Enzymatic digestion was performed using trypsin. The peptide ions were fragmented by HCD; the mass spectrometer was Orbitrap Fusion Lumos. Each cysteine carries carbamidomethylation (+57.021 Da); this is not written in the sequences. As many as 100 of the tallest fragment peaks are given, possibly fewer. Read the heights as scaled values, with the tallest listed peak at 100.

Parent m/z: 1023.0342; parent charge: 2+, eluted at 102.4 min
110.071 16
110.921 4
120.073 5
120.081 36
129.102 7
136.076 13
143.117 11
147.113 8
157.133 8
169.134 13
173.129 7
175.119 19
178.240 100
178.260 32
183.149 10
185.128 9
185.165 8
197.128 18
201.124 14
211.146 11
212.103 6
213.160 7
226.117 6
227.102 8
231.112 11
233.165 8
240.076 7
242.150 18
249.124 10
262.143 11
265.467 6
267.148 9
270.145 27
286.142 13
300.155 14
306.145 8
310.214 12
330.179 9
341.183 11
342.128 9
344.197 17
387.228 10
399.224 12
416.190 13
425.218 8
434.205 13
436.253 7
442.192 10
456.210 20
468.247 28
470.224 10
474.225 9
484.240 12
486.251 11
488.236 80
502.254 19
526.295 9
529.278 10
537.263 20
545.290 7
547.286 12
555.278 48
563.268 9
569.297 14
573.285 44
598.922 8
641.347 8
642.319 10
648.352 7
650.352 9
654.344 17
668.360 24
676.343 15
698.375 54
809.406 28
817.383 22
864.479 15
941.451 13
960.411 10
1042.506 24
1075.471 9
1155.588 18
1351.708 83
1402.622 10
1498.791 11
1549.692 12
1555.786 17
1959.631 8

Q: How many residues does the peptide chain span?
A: Its length is 19 residues.

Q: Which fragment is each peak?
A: 120.081 [Imm-F] | 129.102 [y1-H2O] | 147.113 [y1] | 242.150 [b3] | 262.143 [y2] | 306.145 [internal-FTG] | 310.214 [internal-PVI] | 342.128 [internal-PED] | 344.197 [internal-FPV] | 436.253 [internal-QPLP] | 442.192 [internal-TDQP] | 470.224 [y4-H2O] | 488.236 [y4] | 529.278 [b6-H2O] | 547.286 [b6] | 569.297 [y10-H2O++] | 654.344 [internal-PVITDQ] | 676.343 [b7-H2O] | 698.375 [y6] | 809.406 [y7-NH3] | 941.451 [y8] | 1042.506 [y9] | 1155.588 [y10] | 1351.708 [y12] | 1498.791 [y13] | 1555.786 [y14]

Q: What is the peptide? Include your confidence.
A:
  GAIFTGFPVITDQPLPEDK (prob. 0.99)

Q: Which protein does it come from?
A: Carbon monoxide dehydrogenase/acetyl-CoA synthase subunit alpha (P27988), residues 268 to 286 (shared; other genes: 1).

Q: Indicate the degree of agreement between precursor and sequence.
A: With a calculated m/z of 1023.0331, the error comes to +1.0 ppm.